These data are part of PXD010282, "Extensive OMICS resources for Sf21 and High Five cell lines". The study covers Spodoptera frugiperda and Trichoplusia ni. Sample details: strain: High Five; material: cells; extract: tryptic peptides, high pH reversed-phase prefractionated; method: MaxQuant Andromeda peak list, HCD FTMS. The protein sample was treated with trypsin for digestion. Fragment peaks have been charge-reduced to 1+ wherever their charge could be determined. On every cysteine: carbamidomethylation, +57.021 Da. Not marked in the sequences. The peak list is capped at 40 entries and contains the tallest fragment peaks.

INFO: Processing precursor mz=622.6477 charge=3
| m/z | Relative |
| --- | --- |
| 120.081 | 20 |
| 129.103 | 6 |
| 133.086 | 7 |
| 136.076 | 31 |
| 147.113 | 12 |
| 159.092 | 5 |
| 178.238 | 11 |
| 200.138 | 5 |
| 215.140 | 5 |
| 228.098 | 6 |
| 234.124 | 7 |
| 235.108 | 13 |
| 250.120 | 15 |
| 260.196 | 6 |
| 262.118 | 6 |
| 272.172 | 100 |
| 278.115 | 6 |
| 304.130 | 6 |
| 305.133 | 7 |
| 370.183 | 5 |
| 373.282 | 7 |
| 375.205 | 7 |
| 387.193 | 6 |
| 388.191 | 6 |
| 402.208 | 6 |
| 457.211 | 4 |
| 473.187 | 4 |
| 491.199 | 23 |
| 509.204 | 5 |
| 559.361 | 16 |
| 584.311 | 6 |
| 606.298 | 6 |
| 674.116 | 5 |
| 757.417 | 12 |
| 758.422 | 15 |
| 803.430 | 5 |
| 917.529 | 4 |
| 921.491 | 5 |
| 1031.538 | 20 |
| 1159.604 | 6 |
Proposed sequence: NYTNLTQDDEIWILK
P(correct): 99%
Mods: none | Chemical formula: C84H128N20O28 | Error: +0.3 ppm | Cleavages seen: 8 of 14 | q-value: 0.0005 | Taxon: Trichoplusia ni | Observed mass: 1864.921 Da | Residues whose order the peaks leave open: N1-Y2, T3-L5, D8-I11
Fragment annotation:
129.103: y1-H2O
136.076: immonium Y
147.113: y1
159.092: immonium W
250.120: a2
260.196: y2
278.115: b2
373.282: y3
473.187: int DDEI
559.361: y4
606.298: b5
1031.538: y8
1159.604: y9